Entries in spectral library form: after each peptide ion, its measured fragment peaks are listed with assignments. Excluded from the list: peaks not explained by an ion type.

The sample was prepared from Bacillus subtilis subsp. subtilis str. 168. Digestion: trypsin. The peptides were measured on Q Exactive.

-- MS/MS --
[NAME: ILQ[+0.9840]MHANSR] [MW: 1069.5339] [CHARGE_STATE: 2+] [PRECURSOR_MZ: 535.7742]
[110.072,36%] [immonium H]
[112.088,6%] [immonium R-17]
[158.093,12%] [y1-17]
[175.119,44%] [y1]
[199.181,98%] [a2]
[227.175,51%] [b2]
[262.151,42%] [y2]
[356.218,13%] [b3]
[376.194,11%] [y3]
[413.688,8%] [y7-18(2+)]
[422.692,6%] [y7(2+)]
[447.230,54%] [y4]
[479.240,8%] [y8(2+)]
[584.285,57%] [y5]
[715.325,64%] [y6]
[844.377,100%] [y7]
[957.469,12%] [y8]
Confidence in the match: 0.99

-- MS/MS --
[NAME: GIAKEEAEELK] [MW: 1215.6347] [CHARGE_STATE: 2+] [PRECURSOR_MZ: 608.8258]
[102.055,12%] [immonium E]
[129.102,100%] [y1-18]
[130.086,21%] [y1-17]
[143.118,59%] [a2]
[147.113,27%] [y1]
[171.112,32%] [b2]
[200.139,33%] [int. AK]
[242.185,4%] [y2-18]
[259.092,5%] [int. EE]
[260.196,22%] [y2]
[389.236,4%] [y3]
[499.289,5%] [b5]
[589.325,7%] [y5]
[718.356,10%] [y6]
[829.404,7%] [y7-18]
[847.399,19%] [y7]
[957.446,7%] [b9]
[975.495,5%] [y8]
[1046.521,12%] [y9]
Confidence in the match: 0.99